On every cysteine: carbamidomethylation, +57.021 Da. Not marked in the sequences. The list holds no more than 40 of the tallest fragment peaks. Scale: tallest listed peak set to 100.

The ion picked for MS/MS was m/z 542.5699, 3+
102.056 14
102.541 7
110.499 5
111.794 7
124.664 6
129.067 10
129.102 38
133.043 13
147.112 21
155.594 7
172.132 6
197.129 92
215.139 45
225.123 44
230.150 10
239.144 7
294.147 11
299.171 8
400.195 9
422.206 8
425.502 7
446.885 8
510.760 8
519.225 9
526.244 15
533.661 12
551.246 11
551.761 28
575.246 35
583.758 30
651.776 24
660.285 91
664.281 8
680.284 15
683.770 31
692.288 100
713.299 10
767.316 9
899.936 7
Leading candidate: ELGCDRQSEEQM[+15.9949]K
Conf.: 0.99
Chemical formula: C62H104N20O27S2
Precursor mass error: +3.5 ppm
Share of listed intensity explained: 71%
Protein match: Probable ATP-dependent RNA helicase DDX20 (DDX20, Q9UHI6)
Location: 535-547
Protein's organism: Homo sapiens
Observed mass: 1624.688 Da
Stretches of unproven order: E1-L2, G3-C4, R6-Q7
Annotated peaks: 147.112 (y1); 294.147 (y2); 422.206 (y3); 551.246 (y4); 680.284 (y5); 767.316 (y6); 526.244 (y8^2); 583.758 (y9^2); 692.288 (y11^2); 129.102 (y1-18); 230.150 (y2-64); 551.761 (y9-64^2); 575.246 (y9-17^2); 660.285 (y11-64^2); 683.770 (y11-17^2); 225.123 (b2-18); 713.299 (b6-18); 102.056 (a1); 215.139 (a2); 400.195 (DRQ internal); 133.043 (immonium C(cam))

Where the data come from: Sample from Homo sapiens. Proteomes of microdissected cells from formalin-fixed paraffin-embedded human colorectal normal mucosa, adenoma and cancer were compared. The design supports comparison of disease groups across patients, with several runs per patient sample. Recorded for this sample: material: colorectal tissue, microdissected cells (FFPE); clinical group: adenoma. The peptides come from proteins digested with trypsin. Fragmentation mode: HCD.